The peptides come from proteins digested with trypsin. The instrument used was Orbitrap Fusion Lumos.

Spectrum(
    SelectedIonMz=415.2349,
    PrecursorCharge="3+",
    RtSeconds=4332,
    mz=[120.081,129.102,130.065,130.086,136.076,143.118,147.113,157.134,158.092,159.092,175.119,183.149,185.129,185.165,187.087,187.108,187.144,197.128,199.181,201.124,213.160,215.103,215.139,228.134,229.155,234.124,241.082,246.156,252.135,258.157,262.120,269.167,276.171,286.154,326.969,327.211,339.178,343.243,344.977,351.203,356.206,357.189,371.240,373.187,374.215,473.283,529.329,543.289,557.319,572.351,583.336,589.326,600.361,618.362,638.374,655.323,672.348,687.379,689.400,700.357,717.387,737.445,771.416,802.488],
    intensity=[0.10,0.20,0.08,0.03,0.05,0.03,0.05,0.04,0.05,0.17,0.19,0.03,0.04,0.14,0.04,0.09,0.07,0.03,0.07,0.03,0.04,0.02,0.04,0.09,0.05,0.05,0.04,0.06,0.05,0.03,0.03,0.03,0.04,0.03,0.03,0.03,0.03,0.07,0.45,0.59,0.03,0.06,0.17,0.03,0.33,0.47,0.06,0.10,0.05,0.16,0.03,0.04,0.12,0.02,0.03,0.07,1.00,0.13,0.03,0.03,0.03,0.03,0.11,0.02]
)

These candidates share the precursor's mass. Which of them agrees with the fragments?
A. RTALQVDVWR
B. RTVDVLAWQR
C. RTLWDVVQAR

C
The number of matched b and y ions is 2 for A, 2 for B and 11 for C.

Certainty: 99%
Fragment assignments:
175.119,y1
246.156,y2
374.215,y3
473.283,y4
572.351,y5
687.379,y6
258.157,b2
371.240,b3
557.319,b4
672.348,b5
771.416,b6
158.092,y1-17
356.206,y3-18
357.189,y3-17
655.323,b5-17
343.243,a3
187.108,internal-DV-28
187.144,internal-TL-28
197.128,internal-TL-18
215.103,internal-DV
215.139,internal-TL
228.134,internal-VQ
159.092,immonium W